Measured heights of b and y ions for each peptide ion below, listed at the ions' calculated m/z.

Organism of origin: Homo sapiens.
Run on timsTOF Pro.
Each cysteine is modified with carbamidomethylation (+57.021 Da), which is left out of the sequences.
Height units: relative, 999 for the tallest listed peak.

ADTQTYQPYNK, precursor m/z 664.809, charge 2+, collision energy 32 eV
261.156 178 y2
288.119 313 b3
416.178 228 b4
424.219 338 y3
517.225 214 b5
521.272 999 y4
649.330 601 y5
680.289 126 b6
808.347 266 b7
812.394 376 y6
905.400 156 b8
913.441 354 y7
1041.500 329 y8
1142.548 233 y9
1182.506 170 b10

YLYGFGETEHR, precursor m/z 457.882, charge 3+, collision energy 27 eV
277.155 167 b2
312.178 277 y2
364.670 426 y6²⁺
438.204 273 y7²⁺
441.220 265 y3
466.715 235 y8²⁺
497.239 199 b4
542.268 352 y4
548.246 215 y9²⁺
671.311 398 y5
728.332 999 y6
875.401 299 y7
932.422 808 y8
1095.485 139 y9

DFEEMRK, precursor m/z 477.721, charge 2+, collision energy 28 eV
263.103 197 b2
434.254 205 y3
521.188 184 b4
563.297 364 y4
692.340 999 y5
808.329 186 b6
839.408 111 y6

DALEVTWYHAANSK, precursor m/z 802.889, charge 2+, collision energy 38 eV
300.155 782 b3
419.225 637 y4
429.198 442 b4
490.262 579 y5
528.266 659 b5
627.321 659 y6
629.314 622 b6
790.384 999 y7
976.464 420 y8
1077.511 615 y9
1115.516 470 b9
1176.580 680 y10
1305.622 767 y11

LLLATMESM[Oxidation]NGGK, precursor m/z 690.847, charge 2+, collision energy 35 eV
227.175 999 b2
609.266 899 y6
738.309 576 y7
869.349 247 y8
970.397 564 y9
1041.434 323 y10
1154.518 53 y11

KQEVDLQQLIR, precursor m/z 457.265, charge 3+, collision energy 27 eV
288.203 474 y2
386.203 591 b3
401.287 846 y3
485.272 275 b4
529.346 576 y4
600.299 999 b5
657.404 816 y5
713.383 540 b6
770.488 367 y6
841.441 107 b7
969.500 489 b8

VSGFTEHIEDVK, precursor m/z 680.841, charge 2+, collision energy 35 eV
490.251 776 y4
492.245 474 b5
603.335 338 y5
740.394 999 y6
758.347 625 b7
871.431 589 b8
970.484 503 y8
1000.473 733 b9
1115.500 539 b10
1174.574 719 y10

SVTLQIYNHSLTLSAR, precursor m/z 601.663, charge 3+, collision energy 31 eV
333.188 273 y3
401.239 458 b4
442.751 414 y8²⁺
446.272 404 y4
547.320 814 y5
581.304 999 y10²⁺
628.835 682 b11²⁺
637.846 517 y11²⁺
660.404 331 y6
679.359 185 b12²⁺
701.875 599 y12²⁺
747.436 517 y7
758.418 249 y13²⁺
808.941 234 y14²⁺
884.495 249 y8
998.538 297 y9
1143.579 322 b10
1161.601 117 y10
1274.685 385 y11

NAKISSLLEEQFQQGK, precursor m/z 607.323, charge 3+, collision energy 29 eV
432.714 675 y7²⁺
543.295 999 b10²⁺
607.320 142 y5
735.378 533 y6
837.428 770 b15²⁺
864.421 533 y7
956.541 526 b9

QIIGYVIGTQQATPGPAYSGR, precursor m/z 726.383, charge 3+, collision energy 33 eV
402.704 815 y8²⁺
575.319 672 b5
674.387 799 b6
707.347 248 y7
752.381 999 y15²⁺
804.400 775 y8
844.493 695 b8
905.448 392 y9
945.540 567 b9
976.485 720 y10
1073.599 440 b10
1104.543 575 y11

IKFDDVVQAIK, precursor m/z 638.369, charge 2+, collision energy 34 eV
242.186 399 b2
331.234 778 y3
459.293 802 y4
504.282 514 b4
558.361 394 y5
619.309 365 b5
657.429 485 y6
718.377 624 b6
772.456 341 y7
817.445 384 b7
887.483 941 y8
945.504 279 b8
1016.541 423 b9
1034.552 999 y9
1162.647 245 y10

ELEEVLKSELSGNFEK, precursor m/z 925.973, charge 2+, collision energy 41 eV
501.219 713 b4
600.288 363 b5
681.320 274 y6
713.372 388 b6
794.404 535 y7
841.467 585 b7
923.447 382 y8
928.499 579 b8
1010.479 999 y9
1138.574 350 y10
1251.658 261 y11